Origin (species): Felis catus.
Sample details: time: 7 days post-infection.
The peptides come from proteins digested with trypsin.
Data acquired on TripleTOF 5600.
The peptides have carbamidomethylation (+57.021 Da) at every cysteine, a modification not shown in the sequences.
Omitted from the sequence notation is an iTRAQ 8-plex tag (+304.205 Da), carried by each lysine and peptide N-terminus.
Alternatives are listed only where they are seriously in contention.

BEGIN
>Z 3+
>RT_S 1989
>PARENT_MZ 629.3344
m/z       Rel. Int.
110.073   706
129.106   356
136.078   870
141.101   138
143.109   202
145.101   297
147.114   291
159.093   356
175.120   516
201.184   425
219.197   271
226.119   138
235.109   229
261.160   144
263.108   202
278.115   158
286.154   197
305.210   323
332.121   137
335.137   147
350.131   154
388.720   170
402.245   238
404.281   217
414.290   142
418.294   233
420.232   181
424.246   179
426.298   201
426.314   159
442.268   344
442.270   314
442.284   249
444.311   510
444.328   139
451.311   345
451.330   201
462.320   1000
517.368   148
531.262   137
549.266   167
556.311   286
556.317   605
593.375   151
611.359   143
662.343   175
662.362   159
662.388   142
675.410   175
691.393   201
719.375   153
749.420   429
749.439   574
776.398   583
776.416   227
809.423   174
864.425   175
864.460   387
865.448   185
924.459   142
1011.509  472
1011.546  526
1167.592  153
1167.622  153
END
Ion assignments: y(1) +R at 175.120, y(3) +VQ at 402.245, y(5) +FL at 662.388, y(6) +S at 749.439, y(7) +D at 864.460, y(8) +F at 1011.509, y(10) +GV at 1167.622, b(1) +H at 442.270, b(2) +N at 556.317, b(3) +Y at 719.375, b(4) +G at 776.398, y(2)-NH3 at 286.154, a(3) at 691.393, internal NYG at 335.137, imm(H) at 110.073, imm(Y) at 136.078, cleaved tag at 305.210
Proposed peptides: {"HNYGVFDSFLVQR": 0.99}
Modified residues: only the fixed ones | Theoretical neutral mass: 1884.9789 Da | Intensity explained: 37% | Bond coverage: 10 of 12 | Measured neutral mass: 1884.981 Da | Residues the ladder does not order: F9-L10, V11-Q12